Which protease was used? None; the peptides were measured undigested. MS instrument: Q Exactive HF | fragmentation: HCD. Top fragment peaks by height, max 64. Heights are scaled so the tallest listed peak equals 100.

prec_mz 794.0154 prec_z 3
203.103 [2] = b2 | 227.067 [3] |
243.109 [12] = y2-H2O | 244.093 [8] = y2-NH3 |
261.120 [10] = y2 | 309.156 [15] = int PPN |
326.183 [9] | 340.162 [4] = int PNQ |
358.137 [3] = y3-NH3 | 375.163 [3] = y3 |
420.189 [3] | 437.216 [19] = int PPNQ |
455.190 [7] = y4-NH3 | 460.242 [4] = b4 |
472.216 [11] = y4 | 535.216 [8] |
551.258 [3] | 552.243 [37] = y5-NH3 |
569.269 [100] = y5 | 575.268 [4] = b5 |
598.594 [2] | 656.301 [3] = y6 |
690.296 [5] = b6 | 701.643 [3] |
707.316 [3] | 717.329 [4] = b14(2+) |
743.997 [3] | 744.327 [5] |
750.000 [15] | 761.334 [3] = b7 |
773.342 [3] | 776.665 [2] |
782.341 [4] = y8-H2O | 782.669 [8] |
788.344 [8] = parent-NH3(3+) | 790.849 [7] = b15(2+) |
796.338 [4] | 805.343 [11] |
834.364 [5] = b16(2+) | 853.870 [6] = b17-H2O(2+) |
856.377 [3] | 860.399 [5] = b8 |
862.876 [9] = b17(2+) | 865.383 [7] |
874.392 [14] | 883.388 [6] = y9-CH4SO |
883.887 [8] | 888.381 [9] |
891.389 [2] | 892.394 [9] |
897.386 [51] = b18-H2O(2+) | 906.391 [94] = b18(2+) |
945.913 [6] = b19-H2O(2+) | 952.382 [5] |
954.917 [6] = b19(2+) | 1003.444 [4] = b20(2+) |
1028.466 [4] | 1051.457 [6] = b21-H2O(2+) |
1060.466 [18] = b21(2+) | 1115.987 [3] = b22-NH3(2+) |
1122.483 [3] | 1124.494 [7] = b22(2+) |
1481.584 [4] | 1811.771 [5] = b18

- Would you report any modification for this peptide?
  Yes: oxidation on M15.

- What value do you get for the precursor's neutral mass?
  2379.024 Da. Working: subtract the proton mass 1.00728 from the m/z, then multiply by 3.

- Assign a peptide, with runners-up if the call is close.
  TTKEDDAVSRGSGEM[Oxidation]SGSPPNQN
ID confidence: 99%

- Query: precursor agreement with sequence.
  Referenced to the computed m/z of 794.0154, the error is 0.0 ppm.